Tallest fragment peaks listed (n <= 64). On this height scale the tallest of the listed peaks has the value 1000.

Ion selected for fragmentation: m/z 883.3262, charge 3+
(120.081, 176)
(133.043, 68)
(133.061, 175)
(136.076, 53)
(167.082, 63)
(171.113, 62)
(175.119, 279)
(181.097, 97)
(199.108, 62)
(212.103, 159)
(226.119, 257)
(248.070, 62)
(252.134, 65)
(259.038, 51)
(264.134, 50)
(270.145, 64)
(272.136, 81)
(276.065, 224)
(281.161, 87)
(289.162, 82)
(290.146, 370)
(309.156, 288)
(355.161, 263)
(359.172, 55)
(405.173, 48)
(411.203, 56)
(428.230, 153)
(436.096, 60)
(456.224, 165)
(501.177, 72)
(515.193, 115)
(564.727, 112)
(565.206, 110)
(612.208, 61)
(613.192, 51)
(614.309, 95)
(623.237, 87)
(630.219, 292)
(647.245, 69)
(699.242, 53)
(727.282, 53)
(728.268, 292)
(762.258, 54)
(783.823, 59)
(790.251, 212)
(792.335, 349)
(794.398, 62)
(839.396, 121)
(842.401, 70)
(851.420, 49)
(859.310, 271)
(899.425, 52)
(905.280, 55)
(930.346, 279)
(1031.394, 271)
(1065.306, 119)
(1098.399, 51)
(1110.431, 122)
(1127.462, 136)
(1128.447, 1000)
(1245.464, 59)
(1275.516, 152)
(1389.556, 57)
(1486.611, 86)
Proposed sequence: DC[Carbamidomethyl]PQEC[Carbamidomethyl]DC[Carbamidomethyl]PPNFPTAMYC[Carbamidomethyl]DN[Deamidated]R
Confidence: 98%
Next best: none in contention
Modified residues: carbamidomethylation on C2, carbamidomethylation on C6, carbamidomethylation on C8, carbamidomethylation on C18 and deamidation on N20; Molecular formula: C106H154N30O40S5; Calculated monoisotopic mass: 2646.9542 Da; Precursor error: +1.0 ppm; Matched intensity: 81%; Bonds covered: 18 of 20; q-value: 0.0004; Species: Homo sapiens; Observed mass: 2646.957 Da; Residues the ladder does not order: D1-C2, P3-Q4
Matched peaks:
(120.081, 176) <immonium F>
(133.043, 68) <immonium C(cam)>
(133.061, 175) <unknown>
(136.076, 53) <immonium Y>
(167.082, 63) <unknown>
(171.113, 62) <internal-PT-CO>
(175.119, 279) <y1>
(181.097, 97) <internal-PT-H2O>
(199.108, 62) <internal-PT>
(212.103, 159) <internal-PN>
(226.119, 257) <internal-PQ>
(248.070, 62) <a2>
(252.134, 65) <internal-PTA-H2O>
(259.038, 51) <unknown>
(264.134, 50) <unknown>
(270.145, 64) <internal-PTA>
(272.136, 81) <y2-H2O>
(276.065, 224) <b2>
(281.161, 87) <unknown>
(289.162, 82) <unknown>
(290.146, 370) <y2>
(309.156, 288) <internal-PPN>
(355.161, 263) <internal-PQE>
(359.172, 55) <internal-PNF>
(405.173, 48) <y3>
(411.203, 56) <unknown>
(428.230, 153) <unknown>
(436.096, 60) <internal-C[Carbamidomethyl]DC[Carbamidomethyl]>
(456.224, 165) <internal-PPNF>
(501.177, 72) <b4>
(515.193, 115) <internal-C[Carbamidomethyl]PQE>
(564.727, 112) <y9 2+>
(565.206, 110) <y4>
(612.208, 61) <b5-H2O>
(613.192, 51) <b5-NH3>
(614.309, 95) <unknown>
(623.237, 87) <unknown>
(630.219, 292) <b5>
(647.245, 69) <unknown>
(699.242, 53) <unknown>
(727.282, 53) <unknown>
(728.268, 292) <y5>
(762.258, 54) <a6>
(783.823, 59) <y13-NH3 2+>
(790.251, 212) <b6>
(792.335, 349) <y13 2+>
(794.398, 62) <unknown>
(839.396, 121) <unknown>
(842.401, 70) <unknown>
(851.420, 49) <unknown>
(859.310, 271) <y6>
(899.425, 52) <unknown>
(905.280, 55) <b7>
(930.346, 279) <y7>
(1031.394, 271) <y8>
(1065.306, 119) <b8>
(1098.399, 51) <unknown>
(1110.431, 122) <y9-H2O>
(1127.462, 136) <unknown>
(1128.447, 1000) <y9>
(1245.464, 59) <unknown>
(1275.516, 152) <y10>
(1389.556, 57) <y11>
(1486.611, 86) <y12>

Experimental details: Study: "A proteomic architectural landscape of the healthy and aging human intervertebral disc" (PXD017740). The sample is from Homo sapiens. Conditions of this sample: material: intervertebral disc; extract: 4M guanidine hydrochloride extract, tryptic peptides; fraction: high pH reversed-phase fraction 2. enzyme=trypsin. The mass spectrometer used was Orbitrap Fusion Lumos, with HCD as the fragmentation method.